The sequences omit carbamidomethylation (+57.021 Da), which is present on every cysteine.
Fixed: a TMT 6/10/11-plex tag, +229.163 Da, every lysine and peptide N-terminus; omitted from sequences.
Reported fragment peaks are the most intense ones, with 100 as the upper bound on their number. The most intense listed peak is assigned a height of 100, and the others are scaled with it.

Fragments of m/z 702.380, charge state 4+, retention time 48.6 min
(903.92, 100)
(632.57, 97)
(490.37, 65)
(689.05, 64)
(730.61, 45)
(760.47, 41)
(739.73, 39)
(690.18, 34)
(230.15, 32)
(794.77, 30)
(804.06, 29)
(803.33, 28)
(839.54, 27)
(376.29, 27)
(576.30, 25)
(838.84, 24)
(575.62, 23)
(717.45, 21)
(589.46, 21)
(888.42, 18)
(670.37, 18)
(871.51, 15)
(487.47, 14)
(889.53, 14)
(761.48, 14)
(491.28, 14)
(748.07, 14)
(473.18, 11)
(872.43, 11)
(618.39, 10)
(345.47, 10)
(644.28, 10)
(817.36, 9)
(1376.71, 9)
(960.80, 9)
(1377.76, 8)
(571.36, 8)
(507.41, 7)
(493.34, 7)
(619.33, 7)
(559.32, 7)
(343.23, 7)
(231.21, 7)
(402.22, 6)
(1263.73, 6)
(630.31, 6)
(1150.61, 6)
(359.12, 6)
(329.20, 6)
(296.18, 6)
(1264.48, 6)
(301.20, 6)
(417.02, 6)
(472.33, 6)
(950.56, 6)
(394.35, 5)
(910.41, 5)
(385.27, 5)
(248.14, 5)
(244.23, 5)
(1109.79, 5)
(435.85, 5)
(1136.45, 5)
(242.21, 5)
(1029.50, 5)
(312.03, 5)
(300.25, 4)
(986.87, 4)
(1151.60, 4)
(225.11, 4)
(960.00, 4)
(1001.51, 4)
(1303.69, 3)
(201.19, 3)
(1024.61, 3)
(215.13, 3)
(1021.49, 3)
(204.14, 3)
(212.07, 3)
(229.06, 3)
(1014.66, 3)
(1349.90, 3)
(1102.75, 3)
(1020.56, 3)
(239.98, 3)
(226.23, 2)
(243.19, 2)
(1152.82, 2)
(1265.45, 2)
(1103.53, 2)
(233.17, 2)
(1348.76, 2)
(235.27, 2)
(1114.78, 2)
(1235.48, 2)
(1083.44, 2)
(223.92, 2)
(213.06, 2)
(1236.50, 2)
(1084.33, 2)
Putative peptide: ERDVYEELLTQAEIQGNVNK (secure)
Mods: only the fixed ones
Theoretical neutral mass: 2805.4914 Da
Matched intensity: 55%
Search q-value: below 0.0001
Observed mass: 2805.491 Da
Fragment assignments:
- y1, 376.29
- y2-H2O, 472.33
- y2, 490.37
- y2 iso1, 491.28
- y3-H2O, 571.36
- y3, 589.46
- b3, 630.31
- b8++, 632.57
- b9++, 689.05
- b10-H2O++, 730.61
- b10++, 739.73
- y5, 760.47
- y5 iso1, 761.48
- b11++, 803.33
- b12++, 838.84
- y6-NH3, 871.51
- y6-NH3 iso1, 872.43
- y6, 888.42
- b13++, 903.92
- b14++, 960.00
- b6, 1021.49
- b17++, 1109.79
- b7, 1150.61
- b7 iso1, 1151.60
- b8, 1263.73
- b9, 1376.71
- b9 iso1, 1377.76

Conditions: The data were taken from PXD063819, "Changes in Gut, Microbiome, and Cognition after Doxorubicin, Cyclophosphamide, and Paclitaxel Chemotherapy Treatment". Taxonomy: Mus musculus. Proteins were digested with trypsin. Measured on Orbitrap Eclipse. Low-resolution MS/MS; allow 0.5 m/z on fragment masses.